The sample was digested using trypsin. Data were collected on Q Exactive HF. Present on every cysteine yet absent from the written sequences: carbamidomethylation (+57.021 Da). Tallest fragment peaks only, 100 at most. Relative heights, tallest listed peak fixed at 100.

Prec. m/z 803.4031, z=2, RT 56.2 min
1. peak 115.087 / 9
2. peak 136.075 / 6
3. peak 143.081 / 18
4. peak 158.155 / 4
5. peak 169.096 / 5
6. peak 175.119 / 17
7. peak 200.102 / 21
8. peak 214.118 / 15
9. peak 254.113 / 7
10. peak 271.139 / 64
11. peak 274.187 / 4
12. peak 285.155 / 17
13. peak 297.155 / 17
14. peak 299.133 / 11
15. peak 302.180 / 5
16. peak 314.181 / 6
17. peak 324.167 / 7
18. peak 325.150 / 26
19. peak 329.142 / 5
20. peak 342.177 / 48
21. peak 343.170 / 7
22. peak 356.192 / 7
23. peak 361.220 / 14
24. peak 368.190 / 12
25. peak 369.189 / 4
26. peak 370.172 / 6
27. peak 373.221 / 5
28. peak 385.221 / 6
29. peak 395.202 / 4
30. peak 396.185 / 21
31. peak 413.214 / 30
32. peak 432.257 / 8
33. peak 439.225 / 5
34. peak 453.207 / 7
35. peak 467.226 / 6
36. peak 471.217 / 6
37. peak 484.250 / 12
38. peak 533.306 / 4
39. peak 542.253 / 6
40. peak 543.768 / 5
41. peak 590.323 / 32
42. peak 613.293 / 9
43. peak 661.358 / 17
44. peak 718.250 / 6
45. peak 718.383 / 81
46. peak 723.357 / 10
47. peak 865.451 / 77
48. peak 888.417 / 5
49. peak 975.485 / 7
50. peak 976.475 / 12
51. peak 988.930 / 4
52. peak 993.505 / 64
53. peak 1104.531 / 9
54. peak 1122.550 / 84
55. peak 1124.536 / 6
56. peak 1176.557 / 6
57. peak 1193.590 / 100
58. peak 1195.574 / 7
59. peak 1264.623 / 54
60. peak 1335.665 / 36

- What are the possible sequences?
  1. AAQAAAEQFGAGTASVR 99%

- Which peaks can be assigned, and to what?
  115.087 = a2, 143.081 = b2, 175.119 = y1, 200.102 = internal AQ, 214.118 = internal AAA, 254.113 = b3-17, 271.139 = b3, 274.187 = y2, 314.181 = a4, 324.167 = b4-18, 325.150 = b4-17, 329.142 = internal AEQ, 342.177 = b4, 361.220 = y3, 385.221 = a5, 395.202 = b5-18, 396.185 = b5-17, 413.214 = b5, 432.257 = y4, 467.226 = b6-17, 484.250 = b6, 533.306 = y5, 590.323 = y6, 613.293 = b7, 661.358 = y7, 718.383 = y8, 723.357 = y15-18^2+, 865.451 = y9, 888.417 = b9, 976.475 = y10-17, 993.505 = y10, 1104.531 = y11-18, 1122.550 = y11, 1176.557 = y12-17, 1193.590 = y12, 1264.623 = y13, 1335.665 = y14